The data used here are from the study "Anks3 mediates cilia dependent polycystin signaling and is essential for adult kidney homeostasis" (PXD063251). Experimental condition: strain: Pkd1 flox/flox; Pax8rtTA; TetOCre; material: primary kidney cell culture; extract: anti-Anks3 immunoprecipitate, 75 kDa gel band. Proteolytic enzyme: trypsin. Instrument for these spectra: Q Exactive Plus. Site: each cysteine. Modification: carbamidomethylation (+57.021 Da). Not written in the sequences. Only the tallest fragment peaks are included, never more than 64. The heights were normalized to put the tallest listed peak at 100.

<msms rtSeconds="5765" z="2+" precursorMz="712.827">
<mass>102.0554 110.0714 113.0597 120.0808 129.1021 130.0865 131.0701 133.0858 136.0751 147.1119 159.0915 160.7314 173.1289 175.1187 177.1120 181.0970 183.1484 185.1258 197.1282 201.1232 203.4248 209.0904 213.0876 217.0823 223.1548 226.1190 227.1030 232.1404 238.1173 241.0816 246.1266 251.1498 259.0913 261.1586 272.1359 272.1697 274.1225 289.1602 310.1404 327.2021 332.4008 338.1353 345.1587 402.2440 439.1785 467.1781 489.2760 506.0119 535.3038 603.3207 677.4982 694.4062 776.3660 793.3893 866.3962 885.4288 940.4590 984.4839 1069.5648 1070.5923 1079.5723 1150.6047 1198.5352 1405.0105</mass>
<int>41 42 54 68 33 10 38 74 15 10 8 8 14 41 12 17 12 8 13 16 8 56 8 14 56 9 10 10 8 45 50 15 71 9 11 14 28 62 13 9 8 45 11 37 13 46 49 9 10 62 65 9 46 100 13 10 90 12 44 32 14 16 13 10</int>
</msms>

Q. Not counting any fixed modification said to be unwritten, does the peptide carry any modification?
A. Yes, record oxidation to kynurenine on W6.

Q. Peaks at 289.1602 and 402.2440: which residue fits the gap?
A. Spacing 113.0838 -> leucine or isoleucine (L/I), residue mass 113.0841.

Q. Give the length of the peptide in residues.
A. A total of 12 residues.

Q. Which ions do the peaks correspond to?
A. 102.0554 a1, 120.0808 immonium F, 159.0915 immonium W, 173.1289 int SL-CO, 175.1187 y1, 201.1232 int SL, 209.0904 b2-H2O, 227.1030 b2, 232.1404 y2, 241.0816 int EE-H2O, 259.0913 int EE, 272.1359 y3-NH3, 289.1602 y3, 338.1353 b3-H2O, 402.2440 y4, 467.1781 b4-H2O, 489.2760 y5, 603.3207 y6, 776.3660 y7-NH3, 793.3893 y7, 940.4590 y8, 1198.5352 y10

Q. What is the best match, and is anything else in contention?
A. EPEEFW(+3.99)NSLGGR, probability 90%

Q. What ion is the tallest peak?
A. The ion y7 gives the peak at m/z 793.3893; it corresponds to the last 7 residues (WNSLGGR), charge 1+.

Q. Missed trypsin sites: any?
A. None.